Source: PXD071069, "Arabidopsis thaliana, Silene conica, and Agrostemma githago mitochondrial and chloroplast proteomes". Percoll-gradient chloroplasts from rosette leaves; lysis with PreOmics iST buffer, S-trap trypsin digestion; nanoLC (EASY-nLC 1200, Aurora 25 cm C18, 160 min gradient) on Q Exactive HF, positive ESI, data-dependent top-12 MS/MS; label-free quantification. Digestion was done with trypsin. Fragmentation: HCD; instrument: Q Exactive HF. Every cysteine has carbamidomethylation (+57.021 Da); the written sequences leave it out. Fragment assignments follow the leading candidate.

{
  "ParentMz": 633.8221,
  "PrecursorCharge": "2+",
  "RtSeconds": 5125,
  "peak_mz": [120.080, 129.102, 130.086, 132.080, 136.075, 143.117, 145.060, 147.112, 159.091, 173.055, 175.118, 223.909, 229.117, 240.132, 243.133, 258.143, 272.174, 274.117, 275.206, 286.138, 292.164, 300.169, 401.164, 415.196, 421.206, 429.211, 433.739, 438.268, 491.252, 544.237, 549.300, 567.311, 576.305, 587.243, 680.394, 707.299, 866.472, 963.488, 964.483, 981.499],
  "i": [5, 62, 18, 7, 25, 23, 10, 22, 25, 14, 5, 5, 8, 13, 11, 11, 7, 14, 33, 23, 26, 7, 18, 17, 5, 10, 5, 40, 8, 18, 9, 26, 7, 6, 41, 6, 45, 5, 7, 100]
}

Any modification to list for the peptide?
No, nothing to report.

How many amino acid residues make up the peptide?
It has 10 residues.

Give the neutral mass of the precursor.
A neutral mass of 1265.630 Da follows from (m/z − 1.00728) × 2.

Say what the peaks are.
147.112 is y1 +K | 275.206 is y2 +K | 438.268 is y3 +Y | 567.311 is y4 +E | 680.394 is y5 +L | 866.472 is y6 +W | 433.739 is y6++ | 981.499 is y7 +D | 491.252 is y7++ | 576.305 is y9++ +GI | 173.055 is b2 +DG | 286.138 is b3 +I | 401.164 is b4 +D | 587.243 is b5 +W | 129.102 is y1-H2O | 130.086 is y1-NH3 | 549.300 is y4-H2O | 963.488 is y7-H2O | 145.060 is a2 | 258.143 is a3 | 229.117 is internal-ID | 243.133 is internal-LE | 272.174 is internal-WL-CO | 292.164 is internal-YK | 300.169 is internal-WL | 415.196 is internal-IDW | 421.206 is internal-EYK | 429.211 is internal-WLE | 544.237 is internal-DWLE | 136.075 is imm Y | 159.091 is imm W

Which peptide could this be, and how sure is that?
DGIDWLEYKK
Assignment confidence: near certain, 99%
Competing matches: none close

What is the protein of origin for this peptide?
Ferredoxin--NADP reductase, leaf isozyme 1, chloroplastic (LFNR1, Q9FKW6, Arabidopsis thaliana), residues 338 to 347; number of other genes with the same peptide: 4.

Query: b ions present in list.
b2, b3, b4 and b5.

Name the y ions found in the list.
y1, y2, y3, y4, y5, y6, y7 and y9.